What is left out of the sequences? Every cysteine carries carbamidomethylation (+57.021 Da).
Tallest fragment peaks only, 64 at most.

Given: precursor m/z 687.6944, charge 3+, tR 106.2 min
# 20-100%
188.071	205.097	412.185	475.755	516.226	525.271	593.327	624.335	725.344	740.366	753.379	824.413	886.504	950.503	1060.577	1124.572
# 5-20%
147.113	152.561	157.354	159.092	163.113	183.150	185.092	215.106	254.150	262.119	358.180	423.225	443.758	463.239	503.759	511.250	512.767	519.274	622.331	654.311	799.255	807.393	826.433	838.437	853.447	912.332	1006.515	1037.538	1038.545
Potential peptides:
1. VPANEIEAISSPLM[Oxidation]GIFEK	99%
Modifications: oxidation on M14 | Elemental formula: C92H149N21O30S | Calculated mass: 2060.0500 Da | Precursor error: +5.5 ppm | Intensity explained: 65% | Cleavages seen: 12 of 18 | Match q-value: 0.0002 | Measured neutral mass: 2060.061 Da | Order not shown by the fragments: V1-E5, G15-I16, F17-E18
Peak annotations:
m/z 147.11: y1
m/z 185.09: internal SP
m/z 358.18: internal PLM[Oxidation]
m/z 412.19: internal PANE
m/z 423.23: y3
m/z 443.76: y8-CH4SO^2+
m/z 475.76: y8^2+
m/z 511.25: b5
m/z 519.27: y9^2+
m/z 525.27: internal PANEI
m/z 593.33: y5
m/z 624.34: b6
m/z 654.31: internal PANEIE
m/z 740.37: y6
m/z 753.38: b7
m/z 807.39: b8-NH3
m/z 824.41: b8
m/z 853.45: y7
m/z 886.50: y8-CH4SO
m/z 950.50: y8
m/z 1006.52: b10-H2O
m/z 1037.54: y9
m/z 1038.55: y9 isotope
m/z 1124.57: y10

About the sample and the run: The sample analysed here came from Saccharomyces cerevisiae. The sample: treatment: anti-FLAG pull-down (bait Xrn1-FLAG); extract: SDS-PAGE in-gel tryptic digest. enzyme=trypsin. The spectra come from Q Exactive, and fragmentation was by HCD.